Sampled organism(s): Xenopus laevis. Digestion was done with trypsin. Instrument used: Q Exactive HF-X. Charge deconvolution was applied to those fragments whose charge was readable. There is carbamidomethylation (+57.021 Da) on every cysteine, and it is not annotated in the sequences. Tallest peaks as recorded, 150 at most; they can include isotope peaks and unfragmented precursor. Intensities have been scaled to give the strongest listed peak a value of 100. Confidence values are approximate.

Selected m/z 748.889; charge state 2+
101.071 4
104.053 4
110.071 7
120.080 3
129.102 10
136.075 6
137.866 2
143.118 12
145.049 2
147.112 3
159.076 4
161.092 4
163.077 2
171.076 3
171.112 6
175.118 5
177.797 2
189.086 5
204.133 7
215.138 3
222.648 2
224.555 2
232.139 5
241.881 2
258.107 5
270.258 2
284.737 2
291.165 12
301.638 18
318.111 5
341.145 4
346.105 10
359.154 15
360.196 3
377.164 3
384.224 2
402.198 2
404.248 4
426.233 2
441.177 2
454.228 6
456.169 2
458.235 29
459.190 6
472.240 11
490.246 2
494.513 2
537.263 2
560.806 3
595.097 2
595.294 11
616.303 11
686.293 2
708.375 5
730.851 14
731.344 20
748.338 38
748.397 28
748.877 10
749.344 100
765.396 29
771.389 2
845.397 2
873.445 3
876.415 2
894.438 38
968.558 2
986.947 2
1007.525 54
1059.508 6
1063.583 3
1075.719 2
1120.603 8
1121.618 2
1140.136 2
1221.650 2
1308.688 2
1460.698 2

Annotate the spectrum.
{"175.12": "y1+ +R", "458.24": "y4+ +PGE", "595.29": "y5+ +H", "708.38": "y6+ +L", "765.40": "y7+ +G", "894.44": "y8+ +E", "1007.53": "y9+ +I", "1120.60": "y10+ +I", "560.81": "y10++", "1221.65": "y11+ +T", "1308.69": "y12+ +S", "189.09": "b2+ +TS", "377.16": "b4+ +ST", "490.25": "b5+ +I", "171.08": "b2-H2O+", "258.11": "b3-H2O+", "359.15": "b4-H2O+", "472.24": "b5-H2O+", "771.39": "b8-H2O+", "161.09": "a2+", "143.12": "int(GL-CO)", "171.11": "int(GL)", "215.14": "int(TI)", "110.07": "immonium H"}

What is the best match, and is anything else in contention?
TSSTIIEGLHPGER, probability 0.99

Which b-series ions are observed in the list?
b2, b4 and b5.

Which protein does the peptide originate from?
Fibronectin type III domain-containing protein 1 (fndc1.L, A0A1L8G7K9), residues 299 to 312.

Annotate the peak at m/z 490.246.
Ion b5+ is the peak at m/z 490.246: the first 5 residues (TSSTI), charge 1+.